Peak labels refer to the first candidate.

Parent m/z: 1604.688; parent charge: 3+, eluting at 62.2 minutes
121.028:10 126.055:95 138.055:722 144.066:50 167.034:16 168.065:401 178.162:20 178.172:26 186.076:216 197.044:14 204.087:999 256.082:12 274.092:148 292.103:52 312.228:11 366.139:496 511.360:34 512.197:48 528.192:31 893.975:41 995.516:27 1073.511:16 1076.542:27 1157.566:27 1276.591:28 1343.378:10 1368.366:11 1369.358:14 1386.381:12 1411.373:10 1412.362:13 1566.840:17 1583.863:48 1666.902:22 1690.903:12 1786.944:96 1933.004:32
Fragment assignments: nothing assigned
Shortlist: not identified
Neutral mass: 4811.042 Da

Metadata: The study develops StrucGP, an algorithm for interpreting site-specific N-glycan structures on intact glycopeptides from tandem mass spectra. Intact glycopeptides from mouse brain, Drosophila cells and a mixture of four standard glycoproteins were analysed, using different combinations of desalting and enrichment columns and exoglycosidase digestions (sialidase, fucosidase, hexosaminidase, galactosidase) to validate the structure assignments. The sample: organism: Mus musculus; material: brain; treatment: untreated; extract: C18 desalting, MAX then HILIC glycopeptide enrichment. enzyme=trypsin. Instrument used: Orbitrap Fusion Lumos. Fragmentation used: HCD.